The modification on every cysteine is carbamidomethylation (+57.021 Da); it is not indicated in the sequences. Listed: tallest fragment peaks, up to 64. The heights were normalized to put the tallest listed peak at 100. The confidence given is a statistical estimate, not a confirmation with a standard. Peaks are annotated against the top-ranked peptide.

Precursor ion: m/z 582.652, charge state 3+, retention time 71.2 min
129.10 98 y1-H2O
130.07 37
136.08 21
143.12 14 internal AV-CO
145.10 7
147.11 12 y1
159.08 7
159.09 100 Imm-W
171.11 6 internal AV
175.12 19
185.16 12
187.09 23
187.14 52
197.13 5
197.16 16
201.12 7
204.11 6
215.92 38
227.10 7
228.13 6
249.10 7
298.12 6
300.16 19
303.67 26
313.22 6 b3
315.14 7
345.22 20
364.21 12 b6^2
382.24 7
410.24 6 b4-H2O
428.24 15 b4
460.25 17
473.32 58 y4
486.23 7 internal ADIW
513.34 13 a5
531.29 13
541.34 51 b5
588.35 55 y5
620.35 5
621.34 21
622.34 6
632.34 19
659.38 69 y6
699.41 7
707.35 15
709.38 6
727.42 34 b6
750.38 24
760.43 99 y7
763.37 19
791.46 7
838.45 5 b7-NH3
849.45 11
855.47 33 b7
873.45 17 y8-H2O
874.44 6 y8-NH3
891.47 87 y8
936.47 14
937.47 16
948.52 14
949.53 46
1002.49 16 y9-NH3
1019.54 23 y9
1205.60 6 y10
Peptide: KIADIWQMTADAVRK
Assignment confidence: near certain
Modifications: none
Monoisotopic mass: 1744.9294 Da
Matched intensity: 58%
Cleavages seen: 10 of 14
Residues whose order the peaks leave open: K1-A3, A12-R14

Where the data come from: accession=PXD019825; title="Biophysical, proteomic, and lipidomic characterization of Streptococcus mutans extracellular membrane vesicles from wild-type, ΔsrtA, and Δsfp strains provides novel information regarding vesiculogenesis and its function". The sample derives from Streptococcus mutans serotype C. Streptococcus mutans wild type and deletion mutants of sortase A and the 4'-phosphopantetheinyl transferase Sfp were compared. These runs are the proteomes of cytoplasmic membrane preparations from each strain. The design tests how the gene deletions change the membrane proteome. Experimental condition: material: cytoplasmic membrane; medium: Terleckyj defined medium; genotype: wild type. Digestion was done with trypsin. Instrument used: Q Exactive HF.